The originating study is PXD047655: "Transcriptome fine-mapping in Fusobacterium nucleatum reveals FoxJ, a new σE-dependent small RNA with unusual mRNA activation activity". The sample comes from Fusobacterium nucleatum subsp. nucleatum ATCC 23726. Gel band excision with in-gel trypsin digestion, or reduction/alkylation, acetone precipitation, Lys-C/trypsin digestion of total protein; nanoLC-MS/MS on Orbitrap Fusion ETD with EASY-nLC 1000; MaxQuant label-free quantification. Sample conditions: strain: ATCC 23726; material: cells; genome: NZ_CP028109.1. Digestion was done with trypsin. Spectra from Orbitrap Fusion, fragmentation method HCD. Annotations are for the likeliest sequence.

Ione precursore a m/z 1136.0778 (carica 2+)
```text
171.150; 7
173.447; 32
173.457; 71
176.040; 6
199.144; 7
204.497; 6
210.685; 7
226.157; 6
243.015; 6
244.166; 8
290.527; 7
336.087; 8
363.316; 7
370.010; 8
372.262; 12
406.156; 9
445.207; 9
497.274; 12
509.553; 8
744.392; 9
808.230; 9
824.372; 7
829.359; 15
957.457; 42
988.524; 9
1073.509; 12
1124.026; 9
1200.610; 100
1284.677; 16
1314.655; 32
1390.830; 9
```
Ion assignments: 244.166 -> y2 +PK, 372.262 -> y3 +K, 1200.610 -> y11, 1314.655 -> y12 +N, 199.144 -> b2 +VV, 744.392 -> b7, 226.157 -> y2-H2O, 497.274 -> b5-H2O, 171.150 -> a2, 445.207 -> int NTTQ
Match: VVNTTQTNVNPPTSSTEEKPK, probability 90%
PTMs: none; Theoretical neutral mass: 2270.1390 Da; Error: +0.9 ppm; Matched intensity: 40%; Bond coverage: 6 of 20; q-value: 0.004; Protein: DNA polymerase III subunit gamma/tau (dnaX, D5RCU7); Location: 346-366; Taxon: Fusobacterium nucleatum